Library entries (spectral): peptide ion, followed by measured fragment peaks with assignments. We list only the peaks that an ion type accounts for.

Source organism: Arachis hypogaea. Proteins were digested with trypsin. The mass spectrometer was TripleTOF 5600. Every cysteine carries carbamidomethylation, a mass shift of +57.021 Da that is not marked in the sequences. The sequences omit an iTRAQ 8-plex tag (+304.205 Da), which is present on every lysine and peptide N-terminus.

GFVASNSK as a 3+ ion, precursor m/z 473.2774
• 305.212; 25 "tag ion"
• 362.229; 57 "b1+"
• 451.323; 25 "y1+"
• 481.300; 62 "a2+"
• 509.295; 100 "b2+"
• 510.291; 13 "b2+ M+1"
• 538.344; 30 "y2+"
• 580.361; 14 "a3+"
• 608.366; 25 "b3+"
• 652.389; 19 "y3+"
• 679.419; 12 "b4+"
• 722.385; 13 "y4-NH3+"
Match confidence: 0.99

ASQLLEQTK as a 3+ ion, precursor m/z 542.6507
• 305.209; 54 "tag ion"
• 376.249; 82 "b1+"
• 445.272; 41 "b2-H2O+"
• 451.316; 100 "y1+"
• 463.272; 22 "b2+"
• 552.368; 49 "y2+"
• 573.320; 27 "b3-H2O+"
• 591.349; 67 "b3+"
• 663.398; 24 "y3-NH3+"
• 687.376; 25 "b4-NH3+"
• 704.432; 65 "b4+"
• 809.459; 20 "y4+"
• 817.500; 21 "b5+"
Match confidence: 0.99